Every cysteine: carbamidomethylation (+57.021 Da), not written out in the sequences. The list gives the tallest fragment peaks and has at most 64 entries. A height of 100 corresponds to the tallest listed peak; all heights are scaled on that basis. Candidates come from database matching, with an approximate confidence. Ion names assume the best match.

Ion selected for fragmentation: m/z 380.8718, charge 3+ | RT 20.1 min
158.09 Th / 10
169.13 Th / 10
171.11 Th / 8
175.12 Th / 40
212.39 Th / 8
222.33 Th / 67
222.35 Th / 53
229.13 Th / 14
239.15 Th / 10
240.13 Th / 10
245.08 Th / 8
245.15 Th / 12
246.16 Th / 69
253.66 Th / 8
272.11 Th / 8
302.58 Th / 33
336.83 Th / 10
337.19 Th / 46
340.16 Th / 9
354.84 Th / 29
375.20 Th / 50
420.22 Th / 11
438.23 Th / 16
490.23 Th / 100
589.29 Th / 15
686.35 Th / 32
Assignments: {"y1 +R": 175.12, "y2 +A": 246.16, "y3 +E": 375.20, "y4 +D": 490.23, "y5 +V": 589.29, "y6 +P": 686.35, "y1-NH3": 158.09, "y2-NH3": 229.13, "b2-H2O": 239.15, "b2-NH3": 240.13, "b3-NH3": 337.19, "b4-NH3": 438.23, "internal DE": 245.08}
Assignment: QKPTPVDEAR (99%)
PTMs: none | Molecular formula: C48H81N15O17 | Matched intensity: 61% | Source protein: phosphoenolpyruvate carboxylase (KK1_025033, A0A151SE33) | Organism: Cajanus cajan | Measured neutral mass: 1139.594 Da

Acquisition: Taxonomy: Cajanus cajan. Experimental condition: material: leaf. The protein sample was treated with trypsin for digestion. Measurements were performed with Q Exactive HF as the instrument.